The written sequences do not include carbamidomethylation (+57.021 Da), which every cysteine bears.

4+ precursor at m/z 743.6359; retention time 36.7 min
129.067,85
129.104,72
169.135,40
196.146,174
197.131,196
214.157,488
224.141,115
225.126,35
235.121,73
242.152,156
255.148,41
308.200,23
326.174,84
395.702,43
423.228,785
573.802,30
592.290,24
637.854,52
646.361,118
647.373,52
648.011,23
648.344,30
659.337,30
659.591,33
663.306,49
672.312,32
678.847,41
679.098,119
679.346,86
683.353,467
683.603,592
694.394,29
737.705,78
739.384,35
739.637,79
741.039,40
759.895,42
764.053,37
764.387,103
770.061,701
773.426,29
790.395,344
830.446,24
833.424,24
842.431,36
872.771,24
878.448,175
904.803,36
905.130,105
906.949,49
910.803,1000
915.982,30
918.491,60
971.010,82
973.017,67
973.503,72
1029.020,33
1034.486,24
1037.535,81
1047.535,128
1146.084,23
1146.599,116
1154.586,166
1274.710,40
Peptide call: QIPPLDPHENGNNGTIKVEKPTMQASR
Match confidence: 99%
PTMs: none
Matched intensity: 78%
From protein: Ras-related protein Rab-31 (RAB31, Q13636)
Position in protein: 166-192
Taxon: Homo sapiens
Observed mass: 2970.514 Da
Order not shown by the fragments: Q1-I2, P4-D6, G11-N12, G14-T15, P21-T22, M23-R27
Marked peaks: 592.290 -> y5, 790.395 -> y7 +PT, 395.702 -> y7^2+, 918.491 -> y8 +K, 1047.535 -> y9 +E, 1146.599 -> y10 +V, 573.802 -> y10^2+, 1274.710 -> y11 +K, 637.854 -> y11^2+, 694.394 -> y12^2+ +I, 773.426 -> y14^2+ +GT, 830.446 -> y15^2+ +N, 915.982 -> y17^2+ +GN, 973.017 -> y18^2+ +N, 1037.535 -> y19^2+ +E, 737.705 -> y20^3+ +H, 1154.586 -> y21^2+ +P, 770.061 -> y21^3+, 878.448 -> y24^3+ +PLD, 910.803 -> y25^3+ +P, 683.353 -> y25^4+, 242.152 -> b2 +QI, 1029.020 -> y19-NH3^2+, 1146.084 -> y21-NH3^2+, 224.141 -> b2-H2O, 225.126 -> b2-NH3, 646.361 -> b6-H2O, 214.157 -> a2, 739.384 -> parent-NH3^4+, 235.121 -> internal-PH, 308.200 -> internal-IPP, 326.174 -> internal-PLD, 423.228 -> internal-PPLD, 683.603 -> y25^4+ M+1, 739.637 -> parent-NH3^4+ M+1

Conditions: Species: Homo sapiens. Protein cleavage by trypsin. For these spectra the fragmentation method was HCD.